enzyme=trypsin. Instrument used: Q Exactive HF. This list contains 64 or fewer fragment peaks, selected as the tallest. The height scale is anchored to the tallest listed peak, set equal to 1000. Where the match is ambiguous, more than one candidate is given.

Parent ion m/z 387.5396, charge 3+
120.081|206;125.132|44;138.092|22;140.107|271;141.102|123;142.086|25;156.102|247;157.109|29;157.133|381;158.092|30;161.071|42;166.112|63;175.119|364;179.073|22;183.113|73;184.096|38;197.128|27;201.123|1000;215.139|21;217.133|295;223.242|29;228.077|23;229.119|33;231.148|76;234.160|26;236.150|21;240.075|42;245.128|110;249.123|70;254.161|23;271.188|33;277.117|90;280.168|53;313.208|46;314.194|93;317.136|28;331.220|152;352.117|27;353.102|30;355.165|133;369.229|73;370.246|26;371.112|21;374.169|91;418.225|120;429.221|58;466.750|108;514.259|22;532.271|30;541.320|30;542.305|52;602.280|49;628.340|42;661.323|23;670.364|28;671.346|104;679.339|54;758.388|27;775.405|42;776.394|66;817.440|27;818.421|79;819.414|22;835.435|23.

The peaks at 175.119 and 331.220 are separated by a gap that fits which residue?
Taking the difference yields 156.101, in agreement with arginine (R), residue mass 156.101.

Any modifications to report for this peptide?
No, nothing to report.

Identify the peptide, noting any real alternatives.
DIPFEIDRR - strong

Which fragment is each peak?
  120.08 imm F
  157.11 y1-H2O
  158.09 y1-NH3
  166.11 y2²⁺
  175.12 y1
  201.12 a2
  217.13 internal PF-CO
  229.12 b2
  245.13 internal PF
  249.12 internal FE-CO
  277.12 internal FE
  280.17 y4²⁺
  313.21 y2-H2O
  314.19 y2-NH3
  331.22 y2
  374.17 internal PFE
  418.23 y6²⁺
  429.22 y3-NH3
  466.75 y7²⁺
  514.26 internal EIDR
  541.32 y4-H2O
  542.31 y4-NH3
  602.28 b5
  670.36 y5-H2O
  671.35 y5-NH3
  758.39 internal PFEIDR
  817.44 y6-H2O
  818.42 y6-NH3
  835.44 y6

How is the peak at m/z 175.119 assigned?
m/z 175.119, ion y1, the last residue (R), charge 1+.

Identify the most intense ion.
m/z 201.123, ion a2, the first 2 residues (DI), charge 1+, minus CO.

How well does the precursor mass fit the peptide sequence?
The m/z should be 387.5401 in theory, so the error is -1.4 ppm.